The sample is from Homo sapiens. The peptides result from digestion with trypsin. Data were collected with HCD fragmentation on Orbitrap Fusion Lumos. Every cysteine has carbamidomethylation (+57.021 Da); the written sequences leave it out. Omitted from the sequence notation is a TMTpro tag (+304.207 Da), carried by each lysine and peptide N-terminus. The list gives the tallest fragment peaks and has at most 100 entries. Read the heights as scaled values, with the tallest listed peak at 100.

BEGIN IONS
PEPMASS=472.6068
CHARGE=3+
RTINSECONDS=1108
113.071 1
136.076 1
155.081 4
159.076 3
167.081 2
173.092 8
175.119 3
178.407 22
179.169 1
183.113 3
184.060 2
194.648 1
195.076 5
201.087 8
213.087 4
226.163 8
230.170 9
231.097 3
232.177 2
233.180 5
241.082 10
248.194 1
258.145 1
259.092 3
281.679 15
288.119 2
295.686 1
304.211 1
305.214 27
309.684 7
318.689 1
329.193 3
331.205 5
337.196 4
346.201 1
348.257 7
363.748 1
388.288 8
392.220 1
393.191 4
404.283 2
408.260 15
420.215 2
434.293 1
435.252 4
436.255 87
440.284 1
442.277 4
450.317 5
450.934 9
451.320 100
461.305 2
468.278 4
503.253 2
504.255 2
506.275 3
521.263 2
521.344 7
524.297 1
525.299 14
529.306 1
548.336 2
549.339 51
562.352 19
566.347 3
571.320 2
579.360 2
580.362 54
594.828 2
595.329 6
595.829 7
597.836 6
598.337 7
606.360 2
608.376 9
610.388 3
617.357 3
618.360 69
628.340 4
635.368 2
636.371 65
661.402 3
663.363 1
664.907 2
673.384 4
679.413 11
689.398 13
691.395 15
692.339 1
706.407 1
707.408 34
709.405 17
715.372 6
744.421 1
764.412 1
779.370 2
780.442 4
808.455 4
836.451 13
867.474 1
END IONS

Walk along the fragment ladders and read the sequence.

Given a precursor m/z of 472.6068 and a charge of 3+, the neutral mass equals 1414.799 Da.

y series from the C-terminal end, starting value H2O + H+ (19.018):
y1 451.320: +432.302 = K(+304.21)
y2 580.362: +129.042 = E
y3 709.405: +129.043 = E
y4 780.442: +71.037 = A
y5 867.474: +87.032 = S
Gap from the last y ion to MH+: 548.33 = possibly F + P, or L/I + M, after taking off the terminal +304.21

b ladder, starting at 1.007 for a proton, read from the N-terminus:
b1 436.255: +435.248 = M with the terminal +304.21
b2 549.339: +113.084 = L/I
b3 636.371: +87.032 = S
b4 707.408: +71.037 = A
b5 836.451: +129.043 = E
Interval from the last b ion to the full peptide (MH+ less H2O): 561.34 = possibly E + K(+304.21)

The sequence assigned to this spectrum is MLSAEEK, and its computed mass is 1414.799 Da. Note that the steps do not separate L from I.

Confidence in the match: near certain
Ions assigned:
int(SA): 159.076
int(AE-CO): 173.092
int(AE): 201.087
y1++: 226.163
int(EE-CO): 231.097
int(EE-H2O): 241.082
int(EE): 259.092
y2-H2O++: 281.679
int(SAE): 288.119
cleaved tag: 305.214
y3-H2O++: 346.201
a1: 408.260
y1-NH3: 434.293
b1: 436.255
y1: 451.320
a2: 521.344
b2: 549.339
y2-H2O: 562.352
y2: 580.362
a3: 608.376
b3-H2O: 618.360
b3: 636.371
a4: 679.413
b4-H2O: 689.398
y3-H2O: 691.395
b4: 707.408
y3: 709.405
y4: 780.442
a5: 808.455
b5: 836.451
y5: 867.474